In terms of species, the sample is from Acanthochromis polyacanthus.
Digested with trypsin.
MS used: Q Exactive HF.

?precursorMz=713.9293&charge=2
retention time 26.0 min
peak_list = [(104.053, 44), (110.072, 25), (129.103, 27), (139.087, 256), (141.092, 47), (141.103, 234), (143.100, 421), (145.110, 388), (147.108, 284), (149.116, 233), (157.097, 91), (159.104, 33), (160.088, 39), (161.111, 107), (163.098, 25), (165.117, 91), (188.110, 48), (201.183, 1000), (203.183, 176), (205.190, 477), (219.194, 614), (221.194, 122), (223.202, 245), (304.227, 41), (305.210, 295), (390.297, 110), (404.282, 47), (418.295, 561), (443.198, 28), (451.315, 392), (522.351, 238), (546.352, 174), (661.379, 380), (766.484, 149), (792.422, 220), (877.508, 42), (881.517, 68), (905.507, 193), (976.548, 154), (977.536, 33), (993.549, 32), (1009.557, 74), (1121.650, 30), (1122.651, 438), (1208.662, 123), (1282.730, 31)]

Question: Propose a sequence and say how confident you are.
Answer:
  (itraq8)-LQDMLAK(itraq8) - 0.99

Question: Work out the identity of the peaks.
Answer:
451.315,y(1) +K(itraq8)
522.351,y(2) +A
766.484,y(4) +ML
881.517,y(5) +D
1009.557,y(6) +Q
418.295,b(1) +(itraq8)-L
546.352,b(2) +Q
661.379,b(3) +D
792.422,b(4) +M
905.507,b(5) +L
976.548,b(6) +A
390.297,a(1)
877.508,a(5)
104.053,immonium M
305.210,intact tag

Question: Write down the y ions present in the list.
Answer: y1, y2, y4, y5 and y6.

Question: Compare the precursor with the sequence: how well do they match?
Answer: The calculated m/z is 713.9310, so the error is -2.4 ppm.

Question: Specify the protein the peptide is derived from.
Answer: E1 ubiquitin-activating enzyme (A0A3Q1GLA4), residues 463 to 469; number of other genes with the same peptide: 1.

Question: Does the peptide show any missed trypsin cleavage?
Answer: No, none.